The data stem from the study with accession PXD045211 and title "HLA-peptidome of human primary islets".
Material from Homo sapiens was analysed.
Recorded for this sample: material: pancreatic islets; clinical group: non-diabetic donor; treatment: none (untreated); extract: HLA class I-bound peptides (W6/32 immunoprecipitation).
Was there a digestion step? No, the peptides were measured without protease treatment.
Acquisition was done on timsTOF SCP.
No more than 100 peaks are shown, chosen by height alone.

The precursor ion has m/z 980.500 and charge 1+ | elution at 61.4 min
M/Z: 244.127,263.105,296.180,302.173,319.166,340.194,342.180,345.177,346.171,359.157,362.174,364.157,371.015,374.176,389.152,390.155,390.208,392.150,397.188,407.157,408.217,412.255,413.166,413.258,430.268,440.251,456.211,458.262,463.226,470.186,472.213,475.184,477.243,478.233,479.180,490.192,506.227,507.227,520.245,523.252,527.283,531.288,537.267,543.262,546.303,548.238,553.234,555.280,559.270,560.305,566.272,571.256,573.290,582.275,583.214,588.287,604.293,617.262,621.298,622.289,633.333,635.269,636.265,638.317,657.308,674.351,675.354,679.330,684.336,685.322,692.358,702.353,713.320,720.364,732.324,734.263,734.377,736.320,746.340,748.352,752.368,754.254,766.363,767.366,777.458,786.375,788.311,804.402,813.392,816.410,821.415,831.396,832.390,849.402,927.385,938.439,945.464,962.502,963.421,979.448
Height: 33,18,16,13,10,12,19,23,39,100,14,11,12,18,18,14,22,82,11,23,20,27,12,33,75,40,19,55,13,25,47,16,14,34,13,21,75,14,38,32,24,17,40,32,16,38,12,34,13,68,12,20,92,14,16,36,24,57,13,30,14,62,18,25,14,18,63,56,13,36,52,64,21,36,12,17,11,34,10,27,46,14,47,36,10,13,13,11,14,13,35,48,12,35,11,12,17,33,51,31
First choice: TLSGVDFEL
Conf.: 99%
Other possibilities: none in contention
Elemental formula: C44H69N9O16; Monoisotopic mass: 979.4862 Da; Explained intensity: 39%; Bonds covered: 6 of 8; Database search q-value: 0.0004; Source protein: F-BAR domain only protein 2 (FCHO2, Q0JRZ9); Taxon: Homo sapiens; Observed mass: 979.493 Da; Residues the ladder does not order: T1-L2, G4-V5
Peak annotations:
244.127: internal-SGV
302.173: b3
359.157: internal-SGVD
362.174: internal-VDF
390.208: y3-H2O
392.150: internal-DFE
408.217: y3
430.268: a5
440.251: b5-H2O
458.262: b5
523.252: y4
555.280: b6-H2O
573.290: b6
604.293: y5-H2O
679.330: y6
692.358: a7
702.353: b7-H2O
720.364: b7
748.352: y7-H2O
766.363: y7
767.366: y7 iso1
821.415: a8
831.396: b8-H2O
832.390: b8-H2O iso1
849.402: b8
962.502: p-H2O